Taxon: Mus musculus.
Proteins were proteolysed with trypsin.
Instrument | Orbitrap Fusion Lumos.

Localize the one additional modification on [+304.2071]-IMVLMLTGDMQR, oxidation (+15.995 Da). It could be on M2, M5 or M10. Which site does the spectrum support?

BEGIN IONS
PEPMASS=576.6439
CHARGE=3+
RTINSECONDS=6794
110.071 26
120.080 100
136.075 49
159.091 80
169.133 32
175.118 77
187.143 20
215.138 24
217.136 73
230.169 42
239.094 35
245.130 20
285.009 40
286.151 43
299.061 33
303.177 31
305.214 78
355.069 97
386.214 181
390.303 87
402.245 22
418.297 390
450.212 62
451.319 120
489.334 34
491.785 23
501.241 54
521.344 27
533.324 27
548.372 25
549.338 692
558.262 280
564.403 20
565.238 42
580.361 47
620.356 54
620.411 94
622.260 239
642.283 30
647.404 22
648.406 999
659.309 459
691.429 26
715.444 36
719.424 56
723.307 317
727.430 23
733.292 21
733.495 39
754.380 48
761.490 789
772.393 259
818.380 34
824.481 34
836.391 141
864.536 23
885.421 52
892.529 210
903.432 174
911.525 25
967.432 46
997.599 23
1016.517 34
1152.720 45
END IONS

Localized to M10: [+304.2071]-IMVLMLTGDM[+15.9949]QR. y5 at 622.260, y6 at 723.307 and b5 at 892.529: consistent with M10, not with M5. The ion evidence from b2 at 549.338, b3 at 648.406 and b4 at 761.490 matches a modified M10 and not a modification on M2.

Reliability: 0.99
Identified fragments:
648.406  b3
761.490  b4
549.338  b2
659.309  y6-64
418.297  b1
723.307  y6
558.262  y5-64
772.393  y7-64
622.260  y5
892.529  b5
386.214  y3-64
903.432  y8-64
836.391  y7
620.411  a3
390.303  a1
305.214  tag ion
175.118  y1
217.136  LM-28 internal
450.212  y3
501.241  y4-64
967.432  y8
286.151  y2-17
565.238  y4
733.495  a4
818.380  y7-18
1016.517  y9-64
303.177  y2
521.344  a2
215.138  LT internal
864.536  a5
245.130  LM internal
187.143  LT-28 internal